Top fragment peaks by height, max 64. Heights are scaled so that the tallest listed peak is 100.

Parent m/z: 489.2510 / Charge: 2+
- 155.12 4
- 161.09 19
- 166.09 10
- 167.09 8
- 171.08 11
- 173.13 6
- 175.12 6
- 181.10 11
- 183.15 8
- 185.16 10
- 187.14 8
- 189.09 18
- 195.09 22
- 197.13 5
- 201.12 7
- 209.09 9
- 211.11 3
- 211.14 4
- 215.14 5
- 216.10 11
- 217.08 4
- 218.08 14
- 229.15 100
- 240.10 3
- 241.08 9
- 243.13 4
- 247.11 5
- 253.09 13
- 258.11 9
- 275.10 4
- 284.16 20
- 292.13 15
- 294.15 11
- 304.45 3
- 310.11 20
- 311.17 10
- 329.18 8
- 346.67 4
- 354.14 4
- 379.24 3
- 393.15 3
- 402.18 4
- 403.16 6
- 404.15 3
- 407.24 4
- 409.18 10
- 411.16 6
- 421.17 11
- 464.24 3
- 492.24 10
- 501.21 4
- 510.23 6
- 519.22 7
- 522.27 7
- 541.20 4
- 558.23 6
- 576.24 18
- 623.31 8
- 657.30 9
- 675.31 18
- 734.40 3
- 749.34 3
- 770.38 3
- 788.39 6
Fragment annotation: a2 at 173.13, b2 at 201.12, y2-H2O at 211.14, y2 at 229.15, b3-H2O at 311.17, b3 at 329.18, int(YQE-H2O) at 403.16, int(YQE) at 421.17, b6 at 749.34
Leading candidate: LSQYQEPL (prob. 95%)
Molecular formula: C44H68N10O15; Intensity explained: 25%; Backbone bonds with an ion: 3 of 7; Protein match: Propionyl-CoA carboxylase alpha chain, mitochondrial (PCCA, P05165); Protein's organism: Homo sapiens; Neutral mass: 976.487 Da; Cleavage: one end was not made by the enzyme; Residues the ladder does not order: L1-S2, Y4-E6, P7-L8

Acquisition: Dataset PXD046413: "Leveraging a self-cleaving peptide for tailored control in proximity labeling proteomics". Origin (species): Homo sapiens. Experimental condition: material: cells; extract: streptavidin pull-down of biotinylated proteins. Proteolysis: trypsin. Which instrument? Q Exactive HF. Fragment peaks have been charge-reduced to 1+ wherever their charge could be determined.